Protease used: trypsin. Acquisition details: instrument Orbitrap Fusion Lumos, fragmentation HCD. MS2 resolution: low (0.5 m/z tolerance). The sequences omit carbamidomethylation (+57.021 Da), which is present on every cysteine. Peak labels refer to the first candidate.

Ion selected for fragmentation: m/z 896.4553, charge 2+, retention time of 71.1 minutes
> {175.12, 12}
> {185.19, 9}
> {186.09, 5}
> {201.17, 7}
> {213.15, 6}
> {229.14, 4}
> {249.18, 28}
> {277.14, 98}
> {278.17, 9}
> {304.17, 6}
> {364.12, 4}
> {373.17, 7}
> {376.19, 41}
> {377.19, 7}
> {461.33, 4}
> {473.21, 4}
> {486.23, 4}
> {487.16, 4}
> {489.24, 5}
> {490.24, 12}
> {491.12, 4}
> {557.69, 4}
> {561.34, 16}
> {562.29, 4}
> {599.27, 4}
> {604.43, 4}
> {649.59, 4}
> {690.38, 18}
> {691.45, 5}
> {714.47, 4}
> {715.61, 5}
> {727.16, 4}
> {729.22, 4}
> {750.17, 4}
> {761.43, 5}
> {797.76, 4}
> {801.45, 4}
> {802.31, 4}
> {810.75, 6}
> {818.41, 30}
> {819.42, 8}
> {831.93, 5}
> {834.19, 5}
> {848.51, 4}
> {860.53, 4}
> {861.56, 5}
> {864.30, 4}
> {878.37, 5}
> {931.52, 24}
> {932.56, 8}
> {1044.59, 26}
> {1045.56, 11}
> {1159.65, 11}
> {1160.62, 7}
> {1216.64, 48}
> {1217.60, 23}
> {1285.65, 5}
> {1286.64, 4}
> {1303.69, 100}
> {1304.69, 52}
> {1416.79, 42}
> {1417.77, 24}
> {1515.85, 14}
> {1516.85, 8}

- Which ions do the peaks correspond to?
  175.12: y1, 249.18: a2, 277.14: b2, 304.17: y2, 376.19: b3, 377.19: b3 iso1, 461.33: a4, 473.21: y3-NH3, 489.24: b4, 490.24: y3, 491.12: y3 iso1, 561.34: y4, 562.29: y4 iso1, 690.38: y5, 691.45: y5 iso1, 801.45: y6-NH3, 818.41: y6, 819.42: y6 iso1, 861.56: b8, 931.52: y7, 932.56: y7 iso1, 1044.59: y8, 1045.56: y8 iso1, 1159.65: y9, 1160.62: y9 iso1, 1216.64: y10, 1217.60: y10 iso1, 1303.69: y11, 1304.69: y11 iso1, 1416.79: y12, 1417.77: y12 iso1, 1515.85: y13, 1516.85: y13 iso1

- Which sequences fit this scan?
    FEVLSGDLLQEAWER - 0.99

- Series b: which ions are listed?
  b2, b3, b4 and b8.

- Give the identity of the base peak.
  Identity of m/z 1303.69: y11 - the last 11 residues (SGDLLQEAWER), charge 1+.

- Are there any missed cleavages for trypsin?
  Missed sites: 0.

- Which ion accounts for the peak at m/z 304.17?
  Peak m/z 304.17 -> y2: the last 2 residues (ER), charge 1+.